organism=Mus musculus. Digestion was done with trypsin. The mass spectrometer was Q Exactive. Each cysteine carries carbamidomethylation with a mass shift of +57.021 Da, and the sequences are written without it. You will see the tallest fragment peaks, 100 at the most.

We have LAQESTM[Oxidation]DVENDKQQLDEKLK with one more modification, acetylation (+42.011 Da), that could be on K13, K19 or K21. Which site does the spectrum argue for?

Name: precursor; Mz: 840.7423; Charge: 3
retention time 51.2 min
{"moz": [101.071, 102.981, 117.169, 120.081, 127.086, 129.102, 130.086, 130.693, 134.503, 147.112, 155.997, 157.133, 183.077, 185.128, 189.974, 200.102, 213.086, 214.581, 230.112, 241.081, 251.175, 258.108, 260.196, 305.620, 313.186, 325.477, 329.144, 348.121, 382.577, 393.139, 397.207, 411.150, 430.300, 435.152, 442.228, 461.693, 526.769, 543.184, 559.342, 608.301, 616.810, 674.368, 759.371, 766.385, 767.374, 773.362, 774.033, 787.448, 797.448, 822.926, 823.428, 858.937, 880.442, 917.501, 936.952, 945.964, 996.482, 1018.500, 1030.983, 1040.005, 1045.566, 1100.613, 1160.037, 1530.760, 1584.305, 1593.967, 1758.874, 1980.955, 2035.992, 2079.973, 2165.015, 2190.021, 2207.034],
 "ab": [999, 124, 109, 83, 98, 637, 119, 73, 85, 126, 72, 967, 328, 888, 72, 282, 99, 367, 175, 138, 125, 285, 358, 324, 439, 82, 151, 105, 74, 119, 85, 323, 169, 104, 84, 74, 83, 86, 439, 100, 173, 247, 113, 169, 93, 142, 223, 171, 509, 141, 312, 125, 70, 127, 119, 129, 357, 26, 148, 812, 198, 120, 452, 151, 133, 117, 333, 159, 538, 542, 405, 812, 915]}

Result: site K19, LAQESTM[Oxidation]DVENDKQQLDEK[Acetyl]LK. Checked against y1 at 147.112 and y2 at 260.196: K19 fits, no fit for K21. Fits K19, not K13: y4 at 559.342, y5 at 674.368 and y6 at 787.448.

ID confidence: 99%
Marked peaks:
| m/z | ion |
|---|---|
| 101.071 | imm Q |
| 157.133 | a2 |
| 185.128 | b2 |
| 2190.021 | y18-H2O |
| 1040.005 | y17 2+ |
| 129.102 | y1-H2O |
| 1160.037 | y19-NH3 2+ |
| 313.186 | b3 |
| 559.342 | y4 |
| 260.196 | y2 |
| 996.482 | y16 2+ |
| 674.368 | y5 |
| 787.448 | y6 |
| 430.300 | y3 |
| 329.144 | internal-AQE |
| 1030.983 | y17-H2O 2+ |
| 945.964 | y15 2+ |
| 147.112 | y1 |
| 936.952 | y15-H2O 2+ |
| 130.086 | y1-NH3 |
| 442.228 | b4 |